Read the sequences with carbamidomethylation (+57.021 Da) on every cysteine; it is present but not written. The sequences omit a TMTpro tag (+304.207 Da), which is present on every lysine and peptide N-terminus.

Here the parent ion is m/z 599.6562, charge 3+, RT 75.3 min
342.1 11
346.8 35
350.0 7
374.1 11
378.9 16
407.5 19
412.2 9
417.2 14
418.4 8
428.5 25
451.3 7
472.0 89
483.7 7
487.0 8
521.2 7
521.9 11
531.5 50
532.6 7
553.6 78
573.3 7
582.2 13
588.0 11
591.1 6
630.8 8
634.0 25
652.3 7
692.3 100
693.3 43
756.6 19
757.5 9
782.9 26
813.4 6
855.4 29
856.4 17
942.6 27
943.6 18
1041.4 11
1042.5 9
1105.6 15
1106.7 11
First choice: ILPQGEYPEYQR
Confidence: 0.99
Mods: only the fixed ones | Chemical formula: C76[13C]7H126N18[15N]2O24 | Cleavages seen: 5 of 11 | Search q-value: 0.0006 | Protein: Gamma-crystallin S (Crygs, O35486) | Taxon: Mus musculus | Measured neutral mass: 1795.947 Da | Cleavage: one end was not made by the enzyme | Stretches of unproven order: I1-L2, P3-Q4, P8-R12
Interpreted peaks:
346.8	y5++
378.9	b4++
407.5	b5++
428.5	y6++
472.0	b6++
483.7	y7-H2O++
521.2	y8++
531.5	b2+
532.6	b2+ 13C
553.6	b7++
634.0	y10++
692.3	y5+
693.3	y5+ 13C
756.6	b4+
757.5	b4+ 13C
813.4	b5+
855.4	y6+
856.4	y6+ 13C
942.6	b6+
943.6	b6+ 13C
1041.4	y8+
1042.5	y8+ 13C
1105.6	b7+
1106.7	b7+ 13C

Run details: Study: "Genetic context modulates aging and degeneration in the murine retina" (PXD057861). Sample organism: Mus musculus. Sample details: material: retina; mixed conditions: nine mouse strains at 4, 12 and 18 months, both sexes, plus pooled carrier channel. Peptides were produced with trypsin as the protease. Recorded with CID fragmentation (instrument: Orbitrap Eclipse). Fragments were measured at unit resolution, so match them within 0.5 m/z.